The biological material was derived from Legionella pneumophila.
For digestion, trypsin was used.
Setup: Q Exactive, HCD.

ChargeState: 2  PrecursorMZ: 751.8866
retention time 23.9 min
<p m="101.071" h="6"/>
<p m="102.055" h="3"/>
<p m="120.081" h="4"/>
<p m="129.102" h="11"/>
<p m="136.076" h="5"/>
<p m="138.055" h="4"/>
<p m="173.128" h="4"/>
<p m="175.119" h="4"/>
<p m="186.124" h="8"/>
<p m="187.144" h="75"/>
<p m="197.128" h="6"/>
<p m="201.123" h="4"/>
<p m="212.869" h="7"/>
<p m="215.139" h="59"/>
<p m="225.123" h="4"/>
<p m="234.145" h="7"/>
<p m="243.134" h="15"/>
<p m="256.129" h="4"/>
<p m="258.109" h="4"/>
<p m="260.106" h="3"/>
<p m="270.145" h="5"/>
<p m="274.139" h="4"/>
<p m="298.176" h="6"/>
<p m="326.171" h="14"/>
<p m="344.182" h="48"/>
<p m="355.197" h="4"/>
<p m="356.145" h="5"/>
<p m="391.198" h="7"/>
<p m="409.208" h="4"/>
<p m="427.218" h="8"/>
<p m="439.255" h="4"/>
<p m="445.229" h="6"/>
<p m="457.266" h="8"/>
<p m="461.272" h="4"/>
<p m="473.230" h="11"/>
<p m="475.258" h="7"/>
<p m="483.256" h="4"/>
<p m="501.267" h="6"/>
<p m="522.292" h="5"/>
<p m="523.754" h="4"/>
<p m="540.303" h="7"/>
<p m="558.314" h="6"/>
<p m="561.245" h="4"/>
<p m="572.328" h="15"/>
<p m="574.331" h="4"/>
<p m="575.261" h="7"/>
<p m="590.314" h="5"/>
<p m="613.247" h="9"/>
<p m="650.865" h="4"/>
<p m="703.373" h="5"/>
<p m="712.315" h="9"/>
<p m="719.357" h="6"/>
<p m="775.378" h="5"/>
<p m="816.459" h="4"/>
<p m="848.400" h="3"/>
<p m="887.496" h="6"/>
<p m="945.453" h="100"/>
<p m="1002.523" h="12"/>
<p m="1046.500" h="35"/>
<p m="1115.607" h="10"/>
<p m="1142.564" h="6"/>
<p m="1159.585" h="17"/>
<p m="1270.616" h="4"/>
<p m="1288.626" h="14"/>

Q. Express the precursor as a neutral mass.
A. From (m/z − 1.00728) × 2 we get 1501.759 Da.

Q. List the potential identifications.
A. TLELTPEEEQVSK (0.99)

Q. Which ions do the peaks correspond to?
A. 101.071 is immonium Q, 102.055 is immonium E, 129.102 is y(1)-H2O, 187.144 is a(2), 197.128 is b(2)-H2O, 215.139 is b(2), 225.123 is int LE-H2O, 234.145 is y(2), 243.134 is int LE, 258.109 is int EQ, 326.171 is b(3)-H2O, 344.182 is b(3), 356.145 is int PEE, 439.255 is b(4)-H2O, 457.266 is b(4), 461.272 is y(4), 473.230 is y(8)^2+, 523.754 is y(9)^2+, 540.303 is b(5)-H2O, 558.314 is b(5), 590.314 is y(5), 613.247 is int PEEEQ, 712.315 is int PEEEQV, 719.357 is y(6), 848.400 is y(7), 945.453 is y(8), 1046.500 is y(9), 1142.564 is y(10)-NH3, 1159.585 is y(10), 1270.616 is y(11)-H2O, 1288.626 is y(11)

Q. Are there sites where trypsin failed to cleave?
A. No.

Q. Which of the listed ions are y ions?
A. y2, y4, y5, y6, y7, y8, y9, y10 and y11.